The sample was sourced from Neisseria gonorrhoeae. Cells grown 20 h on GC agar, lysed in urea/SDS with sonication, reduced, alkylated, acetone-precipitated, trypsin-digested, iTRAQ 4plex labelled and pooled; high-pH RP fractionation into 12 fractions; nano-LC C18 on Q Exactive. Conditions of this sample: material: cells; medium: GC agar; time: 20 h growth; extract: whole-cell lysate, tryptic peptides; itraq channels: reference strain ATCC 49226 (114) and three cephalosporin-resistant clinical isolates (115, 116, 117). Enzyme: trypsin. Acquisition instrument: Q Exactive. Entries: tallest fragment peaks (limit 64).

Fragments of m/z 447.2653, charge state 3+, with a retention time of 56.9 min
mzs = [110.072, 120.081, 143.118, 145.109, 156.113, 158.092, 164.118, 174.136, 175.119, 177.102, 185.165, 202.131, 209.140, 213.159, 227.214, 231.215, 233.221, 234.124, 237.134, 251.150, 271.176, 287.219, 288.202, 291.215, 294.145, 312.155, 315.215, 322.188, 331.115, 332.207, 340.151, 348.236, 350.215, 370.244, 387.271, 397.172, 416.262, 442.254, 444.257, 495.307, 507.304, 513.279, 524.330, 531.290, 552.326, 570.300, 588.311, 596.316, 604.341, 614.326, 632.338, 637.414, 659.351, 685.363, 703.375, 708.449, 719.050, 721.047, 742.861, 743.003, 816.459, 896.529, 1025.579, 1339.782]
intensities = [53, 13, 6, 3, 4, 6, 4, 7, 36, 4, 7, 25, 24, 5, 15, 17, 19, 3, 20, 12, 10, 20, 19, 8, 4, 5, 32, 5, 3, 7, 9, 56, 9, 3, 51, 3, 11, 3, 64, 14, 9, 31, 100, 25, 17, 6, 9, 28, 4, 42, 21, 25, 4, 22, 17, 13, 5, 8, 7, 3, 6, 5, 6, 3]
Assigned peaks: y1 +R 175.119; y2 +L 288.202; y3 +V 387.271; y4 +H 524.330; y5 +L 637.414; y6 +A 708.449; y8 +ST 896.529; y9 +E 1025.579; b1 +(itraq4)-G 202.131; b2 +I 315.215; b3 +E 444.257; b4 +S 531.290; b5 +T 632.338; b6 +A 703.375; b7 +L 816.459; y1-NH3 158.092; y2-NH3 271.176; y3-NH3 370.244; y4-NH3 507.304; b4-H2O 513.279; b5-H2O 614.326; b6-H2O 685.363; a1 174.136; a2 287.219; a3 416.262; a5 604.341; parent 1339.782; VL-CO internal 185.165; HV-CO internal 209.140; VL internal 213.159; HV internal 237.134; LH internal 251.150; ALH internal 322.188; H immonium 110.072; tag ion 145.109
Ranked matches:
- (itraq4)-GIESTALHVLR (0.99)
Mods: an iTRAQ 4-plex tag on the N-terminus
Calculated mass: 1338.7741 Da
Matched intensity: 72%
Cleavages seen: 10 of 10
Stretches of unproven order: none